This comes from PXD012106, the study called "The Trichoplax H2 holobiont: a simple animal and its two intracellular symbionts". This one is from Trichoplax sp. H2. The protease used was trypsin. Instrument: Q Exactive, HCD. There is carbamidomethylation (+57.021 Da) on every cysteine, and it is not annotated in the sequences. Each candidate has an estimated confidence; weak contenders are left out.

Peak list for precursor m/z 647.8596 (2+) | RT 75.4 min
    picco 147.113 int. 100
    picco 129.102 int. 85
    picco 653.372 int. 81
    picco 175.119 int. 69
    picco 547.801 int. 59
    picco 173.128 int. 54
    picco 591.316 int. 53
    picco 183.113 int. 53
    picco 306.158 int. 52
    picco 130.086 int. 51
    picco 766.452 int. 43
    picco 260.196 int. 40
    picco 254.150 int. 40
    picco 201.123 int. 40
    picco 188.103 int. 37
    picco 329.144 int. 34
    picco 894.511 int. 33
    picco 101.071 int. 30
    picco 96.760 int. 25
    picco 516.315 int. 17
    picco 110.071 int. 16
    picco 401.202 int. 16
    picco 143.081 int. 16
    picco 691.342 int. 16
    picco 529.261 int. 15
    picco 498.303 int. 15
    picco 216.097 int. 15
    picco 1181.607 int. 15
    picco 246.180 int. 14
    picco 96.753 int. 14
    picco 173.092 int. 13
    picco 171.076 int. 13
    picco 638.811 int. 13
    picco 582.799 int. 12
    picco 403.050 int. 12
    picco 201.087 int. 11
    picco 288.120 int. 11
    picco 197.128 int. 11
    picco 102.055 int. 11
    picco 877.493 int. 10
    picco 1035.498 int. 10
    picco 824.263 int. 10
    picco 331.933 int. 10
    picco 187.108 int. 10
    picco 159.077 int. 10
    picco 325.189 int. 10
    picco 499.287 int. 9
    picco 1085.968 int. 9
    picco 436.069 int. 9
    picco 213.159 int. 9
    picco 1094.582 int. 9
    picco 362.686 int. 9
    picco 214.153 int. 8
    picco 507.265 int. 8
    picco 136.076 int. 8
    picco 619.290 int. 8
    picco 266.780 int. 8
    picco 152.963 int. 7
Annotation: 147.113 (y1), 260.196 (y2), 516.315 (y4), 653.372 (y5), 766.452 (y6), 894.511 (y7), 547.801 (y9^2), 591.316 (y10^2), 201.123 (b2), 401.202 (b4), 529.261 (b5), 129.102 (y1-18), 130.086 (y1-17), 498.303 (y4-18), 499.287 (y4-17), 877.493 (y7-17), 582.799 (y10-17^2), 183.113 (b2-18), 254.150 (b3-18), 173.128 (a2), 159.077 (internal-SA), 173.092 (internal-AE-28), 201.087 (internal-AE), 288.120 (internal-SAE), 329.144 (internal-AEQ), 507.265 (internal-QIHQ), 101.071 (immonium Q), 102.055 (immonium E), 110.071 (immonium H)
Peptide call: ISAEQIHQQLK
Match confidence: very strong, 99%
Calculated monoisotopic mass: 1293.7041 Da; Precursor mass error: +0.4 ppm; Share of listed intensity explained: 68%; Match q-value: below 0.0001; Precursor neutral mass: 1293.705 Da; Residues whose order the peaks leave open: A3-E4